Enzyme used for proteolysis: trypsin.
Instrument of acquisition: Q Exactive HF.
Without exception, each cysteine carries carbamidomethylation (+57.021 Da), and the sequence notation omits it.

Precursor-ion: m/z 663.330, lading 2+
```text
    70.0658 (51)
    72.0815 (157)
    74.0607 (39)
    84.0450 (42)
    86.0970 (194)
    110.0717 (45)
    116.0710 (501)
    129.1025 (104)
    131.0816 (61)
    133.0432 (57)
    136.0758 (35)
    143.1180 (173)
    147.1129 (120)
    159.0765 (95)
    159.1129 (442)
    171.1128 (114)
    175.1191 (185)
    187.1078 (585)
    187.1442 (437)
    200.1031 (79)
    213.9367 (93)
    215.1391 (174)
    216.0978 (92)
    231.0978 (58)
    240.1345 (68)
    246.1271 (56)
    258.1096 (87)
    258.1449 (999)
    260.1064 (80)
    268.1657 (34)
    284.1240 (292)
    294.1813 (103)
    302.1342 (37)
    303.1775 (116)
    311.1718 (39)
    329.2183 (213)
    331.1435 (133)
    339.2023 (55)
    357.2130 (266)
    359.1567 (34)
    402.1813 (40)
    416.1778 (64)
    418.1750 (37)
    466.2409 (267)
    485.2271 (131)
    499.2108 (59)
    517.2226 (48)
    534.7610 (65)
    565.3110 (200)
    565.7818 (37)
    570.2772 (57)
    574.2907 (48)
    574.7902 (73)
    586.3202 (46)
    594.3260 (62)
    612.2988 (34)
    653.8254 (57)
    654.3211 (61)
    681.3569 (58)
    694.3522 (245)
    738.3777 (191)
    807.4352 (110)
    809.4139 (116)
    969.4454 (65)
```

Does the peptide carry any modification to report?
No modification to report.

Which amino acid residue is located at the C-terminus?
It is lysine (K).

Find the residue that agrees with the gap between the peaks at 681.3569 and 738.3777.
Here the gap is 57.0208, a match for glycine (G) with its residue mass of 57.0215.

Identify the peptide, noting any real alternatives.
SVAVCAGSGGSVFK
Certainty: secure

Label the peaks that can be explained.
- 147.11: y1
- 294.18: y2
- 594.33: y6
- 681.36: y7
- 738.38: y8
- 809.41: y9
- 969.45: y10
- 485.23: y10^2
- 534.76: y11^2
- 570.28: y12^2
- 187.11: b2
- 258.14: b3
- 357.21: b4
- 129.10: y1-H2O
- 240.13: b3-H2O
- 339.20: b4-H2O
- 159.11: a2
- 329.22: a4
- 654.32: p-H2O^2
- 143.12: VA-CO internal
- 171.11: VA internal
- 216.10: AGS internal
- 260.11: VC internal
- 331.14: AVC internal
- 402.18: AVCA internal
- 72.08: imm(V)
- 133.04: imm(C(cam))
Another precursor seems to contribute: SVGGDTLYEAVGR [z=2] - y1 175.12, b5 416.18, b6 517.22, y6 694.35, y7 807.44